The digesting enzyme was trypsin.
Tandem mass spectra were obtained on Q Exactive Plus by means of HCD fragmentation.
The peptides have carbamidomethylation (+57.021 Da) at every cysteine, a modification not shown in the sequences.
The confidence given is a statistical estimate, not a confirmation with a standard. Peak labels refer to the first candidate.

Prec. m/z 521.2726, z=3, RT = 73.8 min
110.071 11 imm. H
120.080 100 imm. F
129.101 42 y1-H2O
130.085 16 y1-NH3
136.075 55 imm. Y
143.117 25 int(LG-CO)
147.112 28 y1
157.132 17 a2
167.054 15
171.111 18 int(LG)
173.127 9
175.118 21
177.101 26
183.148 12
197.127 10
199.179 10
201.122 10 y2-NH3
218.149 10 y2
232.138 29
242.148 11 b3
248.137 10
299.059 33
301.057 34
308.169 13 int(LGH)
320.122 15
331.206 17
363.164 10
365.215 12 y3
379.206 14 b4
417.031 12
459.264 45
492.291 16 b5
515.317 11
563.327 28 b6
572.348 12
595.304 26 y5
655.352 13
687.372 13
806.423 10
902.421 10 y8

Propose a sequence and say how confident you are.
ALGHLAPGSYTEFAK
Reliability: 99%

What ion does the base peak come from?
m/z 120.080 is labelled imm. F, which refers to the immonium ion of phenylalanine.

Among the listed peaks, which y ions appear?
y1, y2, y3, y5 and y8.

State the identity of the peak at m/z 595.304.
m/z 595.304 is assigned as y5, that is, the last 5 residues (TEFAK), charge 1+.